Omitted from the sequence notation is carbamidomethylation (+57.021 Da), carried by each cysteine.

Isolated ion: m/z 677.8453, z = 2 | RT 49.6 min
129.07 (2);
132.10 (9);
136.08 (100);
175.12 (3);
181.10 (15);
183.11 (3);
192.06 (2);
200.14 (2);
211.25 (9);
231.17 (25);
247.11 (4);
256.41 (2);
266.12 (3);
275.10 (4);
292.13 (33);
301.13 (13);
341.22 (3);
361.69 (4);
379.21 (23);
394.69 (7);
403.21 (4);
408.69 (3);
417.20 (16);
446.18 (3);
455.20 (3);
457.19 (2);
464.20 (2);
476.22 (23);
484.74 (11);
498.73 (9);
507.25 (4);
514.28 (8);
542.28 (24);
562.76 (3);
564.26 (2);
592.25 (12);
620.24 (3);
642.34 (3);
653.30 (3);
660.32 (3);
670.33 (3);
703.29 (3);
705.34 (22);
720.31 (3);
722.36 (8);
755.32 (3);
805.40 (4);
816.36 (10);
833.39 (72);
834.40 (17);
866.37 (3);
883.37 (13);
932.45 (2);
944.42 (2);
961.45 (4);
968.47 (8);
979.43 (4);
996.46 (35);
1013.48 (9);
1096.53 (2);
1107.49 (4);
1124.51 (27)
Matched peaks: 132.10 (y1); 231.17 (y2); 379.21 (b3); 542.28 (b4); 705.34 (b5); 833.39 (b6); 417.20 (b6^2); 996.46 (b7); 498.73 (b7^2); 1124.51 (b8); 562.76 (b8^2); 341.22 (y3-H2O); 1096.53 (y8-NH3); 816.36 (b6-NH3); 408.69 (b6-NH3^2); 979.43 (b7-NH3); 1107.49 (b8-NH3); 514.28 (a4); 805.40 (a6); 968.47 (a7); 266.12 (internal-QH); 292.13 (internal-YQ); 301.13 (internal-HY); 455.20 (internal-YYQ); 464.20 (internal-HYY); 592.25 (internal-QHYY); 136.08 (immonium Y)
Best hit: LQHYYQYQVL
Match confidence: very strong, 99%
Modifications: none; Formula: C65H91N15O17; Monoisotopic mass: 1353.6717 Da; Precursor error: +3.2 ppm; Bonds covered: 7 of 9; Source protein: Glycine--tRNA ligase alpha subunit (glyQ, Q57EW2); Location: 75-84; Precursor neutral mass: 1353.676 Da; Residues whose order the peaks leave open: L1-H3

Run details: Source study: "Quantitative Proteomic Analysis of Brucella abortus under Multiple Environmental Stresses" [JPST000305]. The sample under study is from Brucella abortus. Sample details: strain: 104-M; material: cells. Proteins were cut into peptides with trypsin. The measurements were made on Q Exactive.